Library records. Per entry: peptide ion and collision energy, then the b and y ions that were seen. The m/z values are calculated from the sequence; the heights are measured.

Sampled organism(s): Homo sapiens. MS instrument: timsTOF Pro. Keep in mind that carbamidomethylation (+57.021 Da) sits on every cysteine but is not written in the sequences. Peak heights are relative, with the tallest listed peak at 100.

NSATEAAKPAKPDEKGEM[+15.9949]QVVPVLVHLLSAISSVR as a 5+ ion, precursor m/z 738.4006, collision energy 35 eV
273.119 <27.32> "b3",
361.219 <27.32> "y3",
374.167 <62.79> "b4",
448.251 <37.79> "y4",
503.210 <25.00> "b5",
541.819 <49.41> "y10^2",
561.336 <25.00> "y5",
574.247 <34.89> "b6",
591.354 <33.13> "y11^2",
632.373 <35.47> "y6",
697.430 <26.17> "y13^2",
719.405 <37.21> "y7",
745.956 <62.21> "y14^2",
769.894 <27.91> "b15^2",
773.379 <12.21> "b8",
795.490 <13.95> "y15^2",
832.489 <100.00> "y8",
862.926 <21.51> "b17^2",
936.444 <74.41> "b18^2",
941.469 <16.86> "b10",
945.573 <70.95> "y9",
1069.564 <22.67> "b11",
1075.604 <26.73> "y20^2",
1082.632 <24.41> "y10",
1099.542 <26.17> "b21^2",
1197.602 <6.40> "b23^2",
1538.781 <13.95> "b15"

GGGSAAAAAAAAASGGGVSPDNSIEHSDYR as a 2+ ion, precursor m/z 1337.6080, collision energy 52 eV
338.182 <72.95> "y2",
453.209 <52.93> "y3",
540.241 <65.87> "y4",
543.252 <55.27> "b8",
614.289 <67.04> "b9",
677.300 <62.35> "y5",
685.326 <72.95> "b10",
756.363 <25.88> "b11",
806.343 <56.49> "y6",
827.401 <100.00> "b12",
898.438 <62.35> "b13",
985.470 <61.18> "b14",
1120.502 <54.10> "y9",
1156.534 <12.94> "b17",
1255.603 <44.70> "b18",
1332.582 <14.12> "y11",
1342.635 <11.77> "b19",
1419.614 <52.93> "y12"

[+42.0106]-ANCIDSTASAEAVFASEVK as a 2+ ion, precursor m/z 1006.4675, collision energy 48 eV
228.098 <41.41> "b2",
246.181 <84.38> "y2",
375.224 <39.06> "y3",
388.129 <43.75> "b3",
462.256 <40.62> "y4",
501.213 <67.97> "b4",
533.293 <32.03> "y5",
616.240 <36.72> "b5",
680.361 <100.00> "y6",
703.272 <7.81> "b6",
779.430 <30.47> "y7",
804.319 <41.41> "b7",
850.467 <64.06> "y8",
875.356 <28.12> "b8",
962.388 <44.53> "b9",
979.509 <43.75> "y9",
1033.426 <46.88> "b10",
1050.547 <22.66> "y10",
1137.579 <26.56> "y11",
1162.468 <65.62> "b11",
1208.616 <35.16> "y12",
1396.695 <45.31> "y14",
1511.722 <21.88> "y15"

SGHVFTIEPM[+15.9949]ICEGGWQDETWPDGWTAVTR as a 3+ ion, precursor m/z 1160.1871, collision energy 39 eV
276.167 <84.81> "y2",
282.120 <11.61> "b3",
375.235 <68.75> "y3",
381.188 <100.00> "b4",
446.272 <68.75> "y4",
501.754 <77.69> "y9^2",
528.257 <18.75> "b5",
547.320 <40.19> "y5",
558.263 <42.85> "b10^2",
594.793 <88.38> "y10^2",
614.805 <66.06> "b11^2",
629.304 <64.31> "b6",
742.388 <58.94> "b7",
790.421 <35.72> "y7",
871.431 <41.06> "b8",
952.932 <44.65> "y16^2",
1002.500 <95.56> "y9",
1030.946 <30.35> "b18^2",
1095.467 <41.06> "b19^2",
1145.991 <25.90> "b20^2",
1182.521 <48.22> "y20^2",
1188.580 <29.47> "y10",
1239.031 <55.37> "b21^2",
1289.627 <9.82> "y11",
1304.565 <67.87> "y22^2",
1345.070 <38.40> "b23^2",
1369.087 <59.81> "y23^2",
1388.634 <21.42> "b12",
1517.676 <50.00> "b13",
1533.697 <32.15> "y13"

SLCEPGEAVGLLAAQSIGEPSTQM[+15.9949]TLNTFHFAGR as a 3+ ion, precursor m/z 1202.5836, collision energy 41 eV
361.154 <74.76> "b3",
490.197 <62.65> "b4",
655.819 <100.00> "y11^2",
773.313 <53.52> "b7",
844.351 <10.10> "b8",
862.415 <66.65> "y15^2",
943.419 <59.62> "b9",
1000.440 <45.46> "b10",
1011.989 <29.30> "y18^2",
1113.525 <12.12> "b11",
1119.534 <90.92> "y20^2",
1155.053 <35.35> "y21^2",
1190.571 <37.38> "y22^2",
1417.219 <37.38> "y27^2",
1558.777 <38.38> "y30^2"

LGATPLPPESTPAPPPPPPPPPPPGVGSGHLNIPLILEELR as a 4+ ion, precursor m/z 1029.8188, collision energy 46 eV
242.150 <88.87> "b3",
343.198 <59.72> "b4",
440.250 <66.65> "b5",
553.334 <87.50> "b6",
730.435 <100.00> "y12^2",
885.540 <79.15> "y7",
963.515 <95.85> "b10",
1054.597 <65.28> "y20^2",
1064.562 <13.89> "b11",
1103.123 <76.37> "y21^2",
1232.652 <63.87> "b13",
1248.702 <69.43> "y24^2"

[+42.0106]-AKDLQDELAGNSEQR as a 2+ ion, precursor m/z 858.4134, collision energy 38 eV
303.178 <93.31> "y2",
357.177 <46.66> "b3",
519.252 <36.67> "y4",
598.320 <61.13> "b5",
633.295 <50.00> "y5",
690.317 <61.13> "y6",
713.346 <100.00> "b6",
761.354 <85.55> "y7",
842.389 <46.66> "b7",
874.438 <65.58> "y8",
955.473 <12.22> "b8",
1003.480 <62.21> "y9",
1026.510 <12.22> "b9",
1083.532 <27.78> "b10",
1118.507 <12.22> "y10",
1246.566 <24.44> "y11",
1474.677 <33.33> "y13"

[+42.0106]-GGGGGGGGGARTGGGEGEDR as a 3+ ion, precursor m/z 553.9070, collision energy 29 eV
290.146 <78.71> "y2",
360.151 <60.64> "y7^2",
385.147 <58.50> "b6",
439.186 <78.71> "y9^2",
442.168 <51.07> "b7",
517.237 <57.47> "y10^2",
581.266 <56.40> "y12^2",
609.777 <100.00> "y13^2",
621.266 <89.36> "b17^2",
627.248 <43.63> "b10",
662.274 <47.88> "y6",
743.301 <68.07> "b19^2"

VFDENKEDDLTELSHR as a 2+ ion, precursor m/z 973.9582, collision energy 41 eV
312.178 <90.14> "y2",
362.171 <55.57> "b3",
399.210 <48.14> "y3",
491.214 <55.57> "b4",
512.294 <100.00> "y4",
605.257 <48.14> "b5",
641.337 <54.30> "y5",
742.384 <48.14> "y6",
855.468 <45.68> "y7",
862.394 <56.79> "b7",
970.495 <86.43> "y8",
977.421 <70.36> "b8",
1085.522 <13.57> "y9",
1092.448 <72.85> "b9",
1205.532 <28.39> "b10",
1214.565 <65.43> "y10",
1306.580 <37.04> "b11",
1342.660 <55.57> "y11",
1435.622 <16.05> "b12"

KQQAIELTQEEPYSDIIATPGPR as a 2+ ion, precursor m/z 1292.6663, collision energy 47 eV
426.246 <100.00> "y4",
527.294 <16.92> "y5",
569.341 <75.39> "b5",
598.331 <76.90> "y6",
698.383 <56.93> "b6",
711.415 <39.99> "y7",
811.467 <61.52> "b7",
824.499 <75.39> "y8",
912.515 <39.99> "b8",
939.526 <53.86> "y9",
1040.573 <79.98> "b9",
1286.674 <32.30> "y12",
1298.659 <61.52> "b11",
1415.717 <61.52> "y13"

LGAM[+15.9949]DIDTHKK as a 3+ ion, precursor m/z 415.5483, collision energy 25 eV
242.150 <41.94> "b3",
275.208 <97.56> "y2",
389.185 <34.67> "b4",
412.267 <55.66> "y3",
502.247 <54.05> "y8^2",
504.212 <41.14> "b5",
513.314 <47.58> "y4",
537.766 <58.89> "y9^2",
549.766 <100.00> "b10^2",
566.277 <31.45> "y10^2",
628.341 <8.87> "y5",
732.323 <23.39> "b7",
741.425 <70.95> "y6",
856.452 <47.58> "y7",
1003.488 <17.74> "y8"

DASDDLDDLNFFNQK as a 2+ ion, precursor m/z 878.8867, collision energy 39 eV
275.171 <50.00> "y2",
389.130 <53.12> "b4",
389.214 <66.41> "y3",
504.157 <39.84> "b5",
536.283 <57.03> "y4",
617.241 <100.00> "b6",
683.351 <43.75> "y5",
797.394 <48.44> "y6",
847.295 <30.47> "b8",
910.478 <29.69> "y7",
960.379 <21.09> "b9",
1025.505 <34.38> "y8",
1074.422 <18.75> "b10",
1140.532 <28.91> "y9",
1221.491 <25.00> "b11",
1253.616 <17.19> "y10",
1368.643 <49.22> "y11"

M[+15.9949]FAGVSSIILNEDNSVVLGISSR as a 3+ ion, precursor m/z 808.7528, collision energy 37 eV
295.111 <26.86> "b2",
349.183 <43.99> "y3",
366.148 <49.15> "b3",
415.758 <46.29> "y8^2",
423.170 <32.01> "b4",
462.267 <29.15> "y4",
519.289 <70.85> "y5",
522.238 <87.99> "b5",
609.270 <49.15> "b6",
632.373 <100.00> "y6",
638.331 <33.15> "y12^2",
695.352 <37.13> "y13^2",
696.302 <28.00> "b7",
731.441 <97.12> "y7",
751.894 <36.57> "y14^2",
808.436 <41.14> "y15^2",
809.386 <46.29> "b8",
830.509 <22.29> "y8",
917.541 <36.01> "y9",
922.470 <26.29> "b9",
952.010 <33.15> "y18^2",
1031.584 <29.71> "y10",
1035.554 <16.58> "b10",
1146.611 <25.71> "y11",
1149.597 <24.00> "b11",
1275.654 <6.29> "y12",
1278.640 <28.56> "b12",
1393.667 <26.29> "b13"

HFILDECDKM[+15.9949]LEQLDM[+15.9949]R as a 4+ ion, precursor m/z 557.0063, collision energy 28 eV
219.094 <68.55> "y3^2",
285.135 <82.28> "b2",
322.154 <66.11> "y2",
398.219 <58.06> "b3",
437.181 <100.00> "y3",
511.303 <45.97> "b4",
534.247 <34.67> "y8^2",
550.265 <66.11> "y4",
579.766 <58.89> "b9^2",
598.294 <9.68> "y9^2",
626.330 <48.39> "b5",
653.284 <21.78> "b10^2",
678.324 <25.00> "y5",
709.826 <54.05> "b11^2",
755.372 <21.78> "b6",
774.347 <96.78> "b12^2",
807.367 <39.53> "y6",
915.403 <20.17> "b7",
1030.430 <12.90> "b8",
1067.486 <16.93> "y8",
1158.525 <53.22> "b9"